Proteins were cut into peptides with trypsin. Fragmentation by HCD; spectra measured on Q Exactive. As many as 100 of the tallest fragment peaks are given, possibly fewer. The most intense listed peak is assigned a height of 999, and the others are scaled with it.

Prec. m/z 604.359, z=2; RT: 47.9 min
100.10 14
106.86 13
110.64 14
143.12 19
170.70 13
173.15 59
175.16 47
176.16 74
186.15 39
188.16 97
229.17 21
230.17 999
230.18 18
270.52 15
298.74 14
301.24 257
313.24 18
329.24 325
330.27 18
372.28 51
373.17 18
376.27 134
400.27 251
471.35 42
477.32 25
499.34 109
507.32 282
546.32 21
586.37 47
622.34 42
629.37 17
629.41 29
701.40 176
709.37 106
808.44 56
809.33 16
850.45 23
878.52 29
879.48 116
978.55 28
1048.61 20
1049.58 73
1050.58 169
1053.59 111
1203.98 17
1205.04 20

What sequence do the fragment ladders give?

Since the precursor at m/z 604.359 has charge 2+, its neutral mass is 1206.703 Da.

We read the y series from the C-terminus, starting from water plus a proton (19.018):
y1 376.27: +357.25 = K(+229.16)
y2 507.32: +131.05 = M
y3 622.34: +115.02 = D
y4 709.37: +87.03 = S
y5 808.44: +99.07 = V
y6 879.48: +71.04 = A
Final y -> MH+: 328.23 = V with the terminal +229.16

b series from the N-terminal end, starting value H+ (1.007):
b1 329.24: +328.23 = V with the terminal +229.16
b2 400.27: +71.03 = A
b3 499.34: +99.07 = V
b4 586.37: +87.03 = S
b5 701.40: +115.03 = D
The whole peptide (MH+ - H2O) lies 488.30 above the last b ion, matching possibly K(+229.16) + M (order not shown)

The peptide assignment is [TMT6plex]-VAVSDMK[TMT6plex], for which the calculated mass is 1206.705 Da.

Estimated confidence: 0.99
Labelled peaks:
ion	m/z
y1	376.27
y2	507.32
y3	622.34
y4	709.37
y5	808.44
y6	879.48
b1	329.24
b2	400.27
b3	499.34
b4	586.37
b5	701.40
a1	301.24
a2	372.28
a3	471.35
int(AVSD)	373.17
whole tag	230.17